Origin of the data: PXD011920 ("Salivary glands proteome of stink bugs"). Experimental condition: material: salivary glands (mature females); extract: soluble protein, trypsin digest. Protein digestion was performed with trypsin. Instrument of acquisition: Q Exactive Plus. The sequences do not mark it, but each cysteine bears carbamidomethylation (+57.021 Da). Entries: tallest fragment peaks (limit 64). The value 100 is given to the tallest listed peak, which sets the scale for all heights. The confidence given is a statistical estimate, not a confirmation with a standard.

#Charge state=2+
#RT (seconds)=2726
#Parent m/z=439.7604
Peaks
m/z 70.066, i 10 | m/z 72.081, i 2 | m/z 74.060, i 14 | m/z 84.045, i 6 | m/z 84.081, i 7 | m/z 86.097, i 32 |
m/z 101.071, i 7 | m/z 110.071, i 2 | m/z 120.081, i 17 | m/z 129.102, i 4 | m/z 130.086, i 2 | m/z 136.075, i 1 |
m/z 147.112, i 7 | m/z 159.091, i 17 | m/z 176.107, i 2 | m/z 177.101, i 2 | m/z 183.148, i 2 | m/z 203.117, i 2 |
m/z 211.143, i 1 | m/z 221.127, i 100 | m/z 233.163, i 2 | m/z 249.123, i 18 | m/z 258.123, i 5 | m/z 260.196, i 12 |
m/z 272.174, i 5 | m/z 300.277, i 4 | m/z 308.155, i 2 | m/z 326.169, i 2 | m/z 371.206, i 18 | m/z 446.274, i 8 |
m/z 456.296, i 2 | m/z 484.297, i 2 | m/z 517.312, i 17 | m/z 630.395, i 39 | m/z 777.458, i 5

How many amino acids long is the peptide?
7 residues in total.

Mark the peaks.
| m/z | ion |
|---|---|
| 221.13 | a2 |
| 630.40 | y5 |
| 86.10 | L/I immonium |
| 249.12 | b2 |
| 371.21 | int(LAW) |
| 120.08 | F immonium |
| 159.09 | W immonium |
| 517.31 | y4 |
| 74.06 | a1 |
| 260.20 | y2 |
| 446.27 | y3 |
| 147.11 | y1 |
| 84.08 | K-NH3 immonium |
| 258.12 | int(AW) |
| 777.46 | y6 |
| 129.10 | y1-H2O |
| 130.09 | y1-NH3 |

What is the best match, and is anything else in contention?
1. TFLAWIK | very high, 99%

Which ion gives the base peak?
Ion: a2. m/z: 221.127. Corresponds to the first 2 residues (TF), charge 1+, minus CO.